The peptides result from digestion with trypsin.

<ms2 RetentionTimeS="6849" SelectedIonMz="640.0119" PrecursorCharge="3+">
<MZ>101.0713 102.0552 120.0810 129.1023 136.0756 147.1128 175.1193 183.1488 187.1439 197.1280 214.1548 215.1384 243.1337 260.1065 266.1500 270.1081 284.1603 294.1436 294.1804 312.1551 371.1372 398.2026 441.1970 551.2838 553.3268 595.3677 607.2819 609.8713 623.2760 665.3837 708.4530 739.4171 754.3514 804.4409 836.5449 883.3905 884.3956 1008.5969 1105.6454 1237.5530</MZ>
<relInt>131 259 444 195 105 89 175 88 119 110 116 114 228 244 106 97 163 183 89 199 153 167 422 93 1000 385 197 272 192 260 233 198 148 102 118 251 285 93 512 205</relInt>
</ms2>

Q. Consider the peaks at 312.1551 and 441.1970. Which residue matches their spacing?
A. A difference of 129.0419 is observed; it matches glutamate (E), residue mass 129.0426.

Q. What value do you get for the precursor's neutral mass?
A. 1917.014 Da, where the mass equals 3 times (m/z − 1.00728).

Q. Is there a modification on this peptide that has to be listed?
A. Yes, it is modified: cyclisation to pyroglutamate on the N-terminus.

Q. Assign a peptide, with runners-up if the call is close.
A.
1) (pyro)-QSIEMQLPGDKIGLHLR [99%]

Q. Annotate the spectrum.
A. 101.0713 (imm(Q)), 102.0552 (imm(E)), 175.1193 (y1), 215.1384 (IE-CO internal), 243.1337 (IE internal), 260.1065 (MQ internal), 270.1081 (PGD internal), 284.1603 (a3), 294.1436 (b3-H2O), 312.1551 (b3), 398.2026 (PGDK internal), 441.1970 (b4), 553.3268 (y10++), 595.3677 (y5), 609.8713 (y11++), 665.3837 (y12-NH3++), 708.4530 (y6), 739.4171 (y13++), 836.5449 (y7), 1008.5969 (y9), 1105.6454 (y10)

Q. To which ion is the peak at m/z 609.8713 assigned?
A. m/z 609.8713 is labelled y11++, which refers to the last 11 residues (LPGDKIGLHLR), charge 2+.

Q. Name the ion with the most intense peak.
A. m/z 553.3268 corresponds to y10++, i.e. the last 10 residues (PGDKIGLHLR), charge 2+.

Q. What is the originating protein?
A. Sucrase-isomaltase, intestinal (Mgam, A0A571BF69), residues 774 to 790.